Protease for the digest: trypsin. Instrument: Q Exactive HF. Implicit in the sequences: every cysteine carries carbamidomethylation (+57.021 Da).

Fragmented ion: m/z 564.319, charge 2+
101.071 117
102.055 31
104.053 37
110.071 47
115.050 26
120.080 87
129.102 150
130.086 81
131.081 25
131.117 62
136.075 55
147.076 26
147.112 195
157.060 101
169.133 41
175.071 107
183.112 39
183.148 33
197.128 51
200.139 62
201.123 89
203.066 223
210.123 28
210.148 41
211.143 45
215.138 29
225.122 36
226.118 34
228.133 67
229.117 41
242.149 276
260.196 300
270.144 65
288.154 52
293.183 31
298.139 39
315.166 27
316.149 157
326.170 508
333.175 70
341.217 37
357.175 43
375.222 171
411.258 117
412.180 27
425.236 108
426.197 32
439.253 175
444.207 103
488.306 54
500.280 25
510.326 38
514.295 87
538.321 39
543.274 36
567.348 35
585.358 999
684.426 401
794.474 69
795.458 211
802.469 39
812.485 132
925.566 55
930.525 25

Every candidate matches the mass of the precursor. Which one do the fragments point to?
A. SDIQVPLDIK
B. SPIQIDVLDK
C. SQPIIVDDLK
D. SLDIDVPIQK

Select A (SDIQVPLDIK).

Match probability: 99%
Annotated peaks: 101.071: Q immonium, 129.102: y1-18, 130.086: y1-17, 147.112: y1, 169.133: internal VP-28, 175.071: a2, 183.148: internal PL-28, 197.128: internal VP, 200.139: internal QV-28, 201.123: internal DI-28, 203.066: b2, 211.143: internal PL, 228.133: internal QV, 229.117: internal DI, 242.149: internal IQ, 260.196: y2, 288.154: a3, 293.183: y5^2+, 298.139: b3-18, 316.149: b3, 326.170: internal PLD, 341.217: internal IQV, 357.175: internal DIQ, 375.222: y3, 425.236: internal VPLD, 426.197: b4-18, 439.253: internal PLDI, 444.207: b4, 488.306: y4, 543.274: b5, 567.348: y5-18, 585.358: y5, 684.426: y6, 794.474: y7-18, 795.458: y7-17, 812.485: y7, 925.566: y8